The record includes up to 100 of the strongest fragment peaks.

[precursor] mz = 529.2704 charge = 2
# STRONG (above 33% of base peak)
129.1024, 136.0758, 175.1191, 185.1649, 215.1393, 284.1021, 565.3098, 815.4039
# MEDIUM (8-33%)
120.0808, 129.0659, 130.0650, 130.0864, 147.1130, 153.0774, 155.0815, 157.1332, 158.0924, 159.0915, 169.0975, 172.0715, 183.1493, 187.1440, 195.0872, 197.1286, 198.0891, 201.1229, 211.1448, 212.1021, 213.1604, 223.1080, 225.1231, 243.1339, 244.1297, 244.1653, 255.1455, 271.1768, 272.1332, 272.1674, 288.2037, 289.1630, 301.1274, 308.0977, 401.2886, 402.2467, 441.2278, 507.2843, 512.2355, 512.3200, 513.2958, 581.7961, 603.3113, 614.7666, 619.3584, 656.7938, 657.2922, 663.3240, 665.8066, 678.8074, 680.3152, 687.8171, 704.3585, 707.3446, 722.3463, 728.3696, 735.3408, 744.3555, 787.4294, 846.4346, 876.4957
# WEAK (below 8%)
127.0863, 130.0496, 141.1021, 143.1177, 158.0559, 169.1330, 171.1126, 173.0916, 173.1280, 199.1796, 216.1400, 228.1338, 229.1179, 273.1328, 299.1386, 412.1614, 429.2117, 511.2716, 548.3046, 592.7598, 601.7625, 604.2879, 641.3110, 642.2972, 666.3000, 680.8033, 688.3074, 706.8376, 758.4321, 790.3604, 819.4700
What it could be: {"ELSYYLNR": "99%"}
Modifications: none
Calculated monoisotopic mass: 1056.5240 Da
Mass error: +2.1 ppm
Share of listed intensity explained: 31%
Cleavages seen: 6 of 7
Assigned peaks: imm(Y) 136.0758; y1-NH3 158.0924; y1 175.1191; a2 215.1393; a2 M+1 216.1400; b2-H2O 225.1231; b2 243.1339; y2-NH3 272.1332; y2 289.1630; y3 402.2467; y4 565.3098; y5 728.3696; y6 815.4039

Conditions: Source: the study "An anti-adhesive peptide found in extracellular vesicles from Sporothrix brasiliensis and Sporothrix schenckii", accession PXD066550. The sample was sourced from Sporothrix sp. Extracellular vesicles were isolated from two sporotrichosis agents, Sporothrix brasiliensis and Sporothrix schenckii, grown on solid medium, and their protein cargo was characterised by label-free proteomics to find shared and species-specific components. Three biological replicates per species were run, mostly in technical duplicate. The peptides come from proteins digested with trypsin. Note that the data were acquired on Orbitrap Exploris 480 with HCD fragmentation.